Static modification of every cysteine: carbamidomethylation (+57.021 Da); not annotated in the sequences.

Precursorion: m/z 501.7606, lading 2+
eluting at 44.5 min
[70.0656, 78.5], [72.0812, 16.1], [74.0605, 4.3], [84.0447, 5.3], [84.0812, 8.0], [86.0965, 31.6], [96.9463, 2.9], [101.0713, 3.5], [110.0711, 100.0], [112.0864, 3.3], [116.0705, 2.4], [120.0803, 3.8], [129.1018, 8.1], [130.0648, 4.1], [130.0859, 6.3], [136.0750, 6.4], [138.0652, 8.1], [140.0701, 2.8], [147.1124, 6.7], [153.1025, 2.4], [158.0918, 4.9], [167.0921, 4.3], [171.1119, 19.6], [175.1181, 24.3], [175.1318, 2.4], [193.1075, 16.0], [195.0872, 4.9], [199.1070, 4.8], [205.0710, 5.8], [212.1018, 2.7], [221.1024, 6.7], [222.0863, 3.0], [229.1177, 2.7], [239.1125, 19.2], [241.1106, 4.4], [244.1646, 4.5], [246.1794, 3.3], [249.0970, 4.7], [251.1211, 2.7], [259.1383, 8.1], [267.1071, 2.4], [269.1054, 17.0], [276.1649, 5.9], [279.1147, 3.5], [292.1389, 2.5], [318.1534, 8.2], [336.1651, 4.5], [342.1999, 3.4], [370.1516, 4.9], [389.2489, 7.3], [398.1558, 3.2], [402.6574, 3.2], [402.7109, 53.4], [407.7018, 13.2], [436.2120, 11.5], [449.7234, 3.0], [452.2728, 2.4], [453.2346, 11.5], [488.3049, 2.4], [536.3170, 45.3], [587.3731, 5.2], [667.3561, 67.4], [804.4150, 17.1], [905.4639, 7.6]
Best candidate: PTHMFLTR (confidence 0.99)
Mods: none | Monoisotopic mass: 1001.5117 Da | Explained intensity: 75% | Cleavages seen: 7 of 7 | Taxon: Nitrospira moscoviensis | Cleavage: one end was not made by the enzyme | Stretches of unproven order: none
Annotated peaks:
- 110.07: immonium H
- 70.07: immonium P
- 667.36: y5
- 402.71: y6++
- 536.32: y4
- 86.10: immonium L/I
- 175.12: y1
- 171.11: a2
- 239.11: int(TH)
- 804.42: y6
- 269.11: int(HM)
- 453.23: y7++
- 318.15: b3-H2O
- 259.14: y2-NH3
- 905.46: y7
- 389.25: y3
- 221.10: int(TH-H2O)
- 276.16: y2
- 158.09: y1-NH3
- 370.15: int(THM)
- 199.11: b2
- 336.17: b3
- 241.11: int(HM-CO)
- 74.06: immonium T
- 120.08: immonium F
- 279.11: int(MF)
- 112.09: immonium R-NH3
- 251.12: int(MF-CO)

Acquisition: The specimen is from Nitrospira moscoviensis. Cleavage enzyme: trypsin. The experiment used Q Exactive as its mass spectrometer.